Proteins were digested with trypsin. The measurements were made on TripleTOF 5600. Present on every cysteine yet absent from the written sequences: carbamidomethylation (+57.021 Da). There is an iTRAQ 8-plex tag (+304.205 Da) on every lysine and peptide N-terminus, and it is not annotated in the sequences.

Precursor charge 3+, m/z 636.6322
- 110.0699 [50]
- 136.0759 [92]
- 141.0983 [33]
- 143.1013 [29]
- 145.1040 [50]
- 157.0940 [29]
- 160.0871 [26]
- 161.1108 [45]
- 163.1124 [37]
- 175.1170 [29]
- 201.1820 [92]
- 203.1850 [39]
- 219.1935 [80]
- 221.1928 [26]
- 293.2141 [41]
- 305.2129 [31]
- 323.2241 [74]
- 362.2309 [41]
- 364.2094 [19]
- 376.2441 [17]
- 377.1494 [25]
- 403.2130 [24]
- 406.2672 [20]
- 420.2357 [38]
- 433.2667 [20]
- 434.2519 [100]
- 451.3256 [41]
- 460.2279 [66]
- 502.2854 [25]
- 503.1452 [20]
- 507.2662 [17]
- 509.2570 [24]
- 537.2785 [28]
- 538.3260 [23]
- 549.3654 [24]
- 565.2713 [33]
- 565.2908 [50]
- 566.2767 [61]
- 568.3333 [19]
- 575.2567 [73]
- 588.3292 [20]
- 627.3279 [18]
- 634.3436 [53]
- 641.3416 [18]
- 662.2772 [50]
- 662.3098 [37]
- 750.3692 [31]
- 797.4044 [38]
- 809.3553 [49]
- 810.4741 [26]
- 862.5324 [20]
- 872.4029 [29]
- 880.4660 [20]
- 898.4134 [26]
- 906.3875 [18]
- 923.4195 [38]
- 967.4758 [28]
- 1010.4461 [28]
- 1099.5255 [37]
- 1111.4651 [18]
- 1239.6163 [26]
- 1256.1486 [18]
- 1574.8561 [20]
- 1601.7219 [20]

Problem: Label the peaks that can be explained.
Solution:
175.1170  y1 +R
460.2279  y6
575.2567  y7 +D
662.2772  y8 +S
809.3553  y9 +F
1010.4461  y11 +SN
1111.4651  y12 +T
362.2309  b1 +G
433.2667  b2 +A
634.3436  b5 +SGG
797.4044  b6 +Y
1099.5255  b9 +TSN
906.3875  y10-NH3
502.2854  b3-H2O
967.4758  b8-H2O
1601.7219  b15-H2O
136.0759  immonium Y
305.2129  cleaved tag

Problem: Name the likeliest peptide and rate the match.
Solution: GASGGYTSNFSDGGGGGR, probability 0.99

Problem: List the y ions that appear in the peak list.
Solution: y1, y6, y7, y8, y9, y11 and y12.

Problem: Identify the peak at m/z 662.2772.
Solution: The annotation at m/z 662.2772 is y8, which stands for the last 8 residues (SDGGGGGR), charge 1+.

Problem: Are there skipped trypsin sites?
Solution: Missed cleavages: none.

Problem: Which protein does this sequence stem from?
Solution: GBF-interacting protein 1 N-terminal domain-containing protein (Ahy_B07g088844, A0A444YFM5), residues 95 to 112.